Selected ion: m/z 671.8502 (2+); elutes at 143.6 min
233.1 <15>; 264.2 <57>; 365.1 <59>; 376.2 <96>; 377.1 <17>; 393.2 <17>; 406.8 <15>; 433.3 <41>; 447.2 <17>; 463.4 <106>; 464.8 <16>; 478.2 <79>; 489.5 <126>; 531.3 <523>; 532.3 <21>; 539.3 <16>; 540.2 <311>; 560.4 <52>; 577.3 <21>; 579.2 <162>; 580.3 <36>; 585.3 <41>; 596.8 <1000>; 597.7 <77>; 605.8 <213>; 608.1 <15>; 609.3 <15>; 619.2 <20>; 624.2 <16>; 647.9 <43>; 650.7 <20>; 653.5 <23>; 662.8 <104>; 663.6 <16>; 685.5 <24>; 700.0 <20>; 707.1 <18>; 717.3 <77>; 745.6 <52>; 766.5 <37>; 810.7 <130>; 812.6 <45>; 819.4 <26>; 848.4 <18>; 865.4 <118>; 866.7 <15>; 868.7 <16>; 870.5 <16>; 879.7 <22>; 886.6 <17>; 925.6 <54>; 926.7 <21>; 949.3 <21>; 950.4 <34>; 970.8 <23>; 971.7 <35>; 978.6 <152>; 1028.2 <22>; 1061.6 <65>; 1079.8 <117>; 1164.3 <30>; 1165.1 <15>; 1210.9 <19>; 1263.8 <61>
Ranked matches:
1) (+229.16)-YPEFVLTMN [99%]
Calculated mass: 1341.6842 Da
Mass error: +1.3 ppm
Matched intensity: 18%
Measured neutral mass: 1341.686 Da
Termini: one end was not made by the enzyme
Order not shown by the fragments: P2-F4, M8-N9
Labelled peaks: 264.2 y2 | 365.1 y3 | 478.2 y4 | 577.3 y5 | 950.4 y8 | 393.2 b1 | 766.5 b4 | 865.4 b5 | 978.6 b6 | 1079.8 b7 | 1061.6 b7-H2O | 662.8 p-H2O^2+

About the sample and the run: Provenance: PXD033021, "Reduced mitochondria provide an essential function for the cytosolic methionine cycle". The biological material was derived from Paratrimastix pyriformis. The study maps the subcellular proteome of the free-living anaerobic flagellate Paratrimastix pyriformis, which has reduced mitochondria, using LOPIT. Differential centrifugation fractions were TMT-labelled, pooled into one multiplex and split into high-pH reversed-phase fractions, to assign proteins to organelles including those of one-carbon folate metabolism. Experimental condition: material: cells; tmt channels: differential centrifugation subcellular fractions (LOPIT). Enzyme: trypsin. The instrument in this experiment was Orbitrap Fusion; ions were fragmented by CID. Fragments were measured at unit resolution, so match them within 0.5 m/z.